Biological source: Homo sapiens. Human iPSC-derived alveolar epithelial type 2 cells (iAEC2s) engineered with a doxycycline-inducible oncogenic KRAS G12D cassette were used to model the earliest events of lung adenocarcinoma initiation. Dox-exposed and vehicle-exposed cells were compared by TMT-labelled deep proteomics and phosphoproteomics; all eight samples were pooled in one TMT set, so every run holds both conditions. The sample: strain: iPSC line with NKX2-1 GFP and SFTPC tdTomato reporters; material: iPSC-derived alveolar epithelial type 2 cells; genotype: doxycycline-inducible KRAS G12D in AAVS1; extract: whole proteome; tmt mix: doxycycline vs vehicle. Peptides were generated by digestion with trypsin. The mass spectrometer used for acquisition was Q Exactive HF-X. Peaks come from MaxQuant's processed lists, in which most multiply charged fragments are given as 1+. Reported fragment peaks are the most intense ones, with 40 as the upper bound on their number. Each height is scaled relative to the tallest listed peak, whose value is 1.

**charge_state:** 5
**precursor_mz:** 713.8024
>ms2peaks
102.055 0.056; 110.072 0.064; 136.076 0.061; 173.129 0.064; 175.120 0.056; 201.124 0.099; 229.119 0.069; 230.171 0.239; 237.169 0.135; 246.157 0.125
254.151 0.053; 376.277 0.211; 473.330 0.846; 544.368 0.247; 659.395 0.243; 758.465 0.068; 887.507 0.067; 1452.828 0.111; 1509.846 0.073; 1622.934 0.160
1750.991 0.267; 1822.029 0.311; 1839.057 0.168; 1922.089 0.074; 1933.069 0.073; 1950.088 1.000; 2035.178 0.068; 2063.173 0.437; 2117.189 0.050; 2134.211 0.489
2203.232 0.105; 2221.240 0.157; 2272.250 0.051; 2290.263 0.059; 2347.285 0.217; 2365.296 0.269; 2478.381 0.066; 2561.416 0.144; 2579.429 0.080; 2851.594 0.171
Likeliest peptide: K[TMT6plex]NHEEEVK[TMT6plex]GLQAQIASSGLTVEVDAPK[TMT6plex] (confidence 99%)
PTMs: a TMT 6/10/11-plex tag on K1, a TMT 6/10/11-plex tag on K8 and a TMT 6/10/11-plex tag on K27 | Theoretical neutral mass: 3563.9768 Da | Precursor mass error: -0.3 ppm | Share of listed intensity explained: 91% | Backbone bonds with an ion: 18 of 26 | Protein match: Keratin, type I cytoskeletal 18 (KRT18, P05783) | Location: 215-241 | Order taken from the database: K1-K8, S17-G18
Ions assigned: b13 = 1950.088; y2 = 473.330; b15 = 2134.211; b14 = 2063.173; b12 = 1822.029; b18 = 2365.296; b11 = 1750.991; y3 = 544.368; y4 = 659.395; whole tag = 230.171; b18-H2O = 2347.285; y1 = 376.277; b10 = 1622.934; b16 = 2221.240; b20-H2O = 2561.416; y2^2+ = 237.169; b8 = 1452.828; b16-H2O = 2203.232; internal-TV = 201.124; b20 = 2579.429; a13 = 1922.089; b13-NH3 = 1933.069; b9 = 1509.846; internal-EV = 229.119; a14 = 2035.178; y5 = 758.465; y6 = 887.507; b19 = 2478.381; internal-TV-CO = 173.129; immonium H = 110.072; b17-H2O = 2290.263; immonium E = 102.055; b15-NH3 = 2117.189